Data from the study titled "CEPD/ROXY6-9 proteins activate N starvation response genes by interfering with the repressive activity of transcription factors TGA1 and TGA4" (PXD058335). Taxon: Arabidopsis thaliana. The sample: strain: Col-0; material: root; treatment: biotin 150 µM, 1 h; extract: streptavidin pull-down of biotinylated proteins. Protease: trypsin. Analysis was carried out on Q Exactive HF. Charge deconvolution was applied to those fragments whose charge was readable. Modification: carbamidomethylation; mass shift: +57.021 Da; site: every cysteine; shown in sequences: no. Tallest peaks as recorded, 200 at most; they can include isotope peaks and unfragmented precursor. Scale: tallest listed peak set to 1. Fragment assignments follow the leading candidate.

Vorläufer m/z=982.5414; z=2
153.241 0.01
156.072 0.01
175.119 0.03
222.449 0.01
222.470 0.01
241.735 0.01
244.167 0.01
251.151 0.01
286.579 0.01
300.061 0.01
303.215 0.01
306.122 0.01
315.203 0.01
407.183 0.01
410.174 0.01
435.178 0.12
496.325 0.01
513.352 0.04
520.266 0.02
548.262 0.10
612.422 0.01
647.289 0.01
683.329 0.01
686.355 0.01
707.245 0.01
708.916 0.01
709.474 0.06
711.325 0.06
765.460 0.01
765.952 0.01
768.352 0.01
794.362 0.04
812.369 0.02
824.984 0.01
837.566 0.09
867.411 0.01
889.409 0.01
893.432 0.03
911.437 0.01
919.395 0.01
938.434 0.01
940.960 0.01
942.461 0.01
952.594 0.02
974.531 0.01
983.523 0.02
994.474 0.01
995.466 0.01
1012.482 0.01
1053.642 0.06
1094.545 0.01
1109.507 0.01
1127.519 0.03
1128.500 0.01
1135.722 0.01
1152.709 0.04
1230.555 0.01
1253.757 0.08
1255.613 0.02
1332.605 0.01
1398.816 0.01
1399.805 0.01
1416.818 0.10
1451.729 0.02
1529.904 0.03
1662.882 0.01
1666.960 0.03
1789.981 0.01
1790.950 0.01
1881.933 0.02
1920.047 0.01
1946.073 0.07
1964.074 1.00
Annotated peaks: 175.119 -> y1 +R; 303.215 -> y2 +K; 513.352 -> y4 +PI; 612.422 -> y5 +V; 709.474 -> y6 +P; 837.566 -> y7 +K; 952.594 -> y8 +D; 1053.642 -> y9 +T; 1152.709 -> y10 +V; 1253.757 -> y11 +T; 1416.818 -> y12 +Y; 708.916 -> y12^2; 1529.904 -> y13 +L; 765.460 -> y13^2; 1666.960 -> y14 +H; 435.178 -> b3 +[-17.0265]-QWH; 548.262 -> b4 +L; 711.325 -> b5 +Y; 812.369 -> b6 +T; 911.437 -> b7 +V; 1012.482 -> b8 +T; 1127.519 -> b9 +D; 1255.613 -> b10 +K; 1451.729 -> b12 +PV; 1789.981 -> b15 +PIK; 496.325 -> y4-NH3; 1398.816 -> y12-H2O; 824.984 -> y14-H2O^2; 794.362 -> b6-H2O; 893.432 -> b7-H2O; 994.474 -> b8-H2O; 995.466 -> b8-NH3; 1109.507 -> b9-H2O; 407.183 -> a3; 520.266 -> a4; 683.329 -> a5; 1964.074 -> precursor; 251.151 -> int(HL)
Top hit: [-17.0265]-QWHLYTVTDKPVPIKR
Match confidence: almost certain, 99%
Runners-up: none found
PTMs: cyclisation to pyroglutamate on the N-terminus | Elemental formula: C93H142N24O23 | Monoisotopic mass: 1963.0680 Da | Bond coverage: 13 of 15 | Precursor neutral mass: 1963.068 Da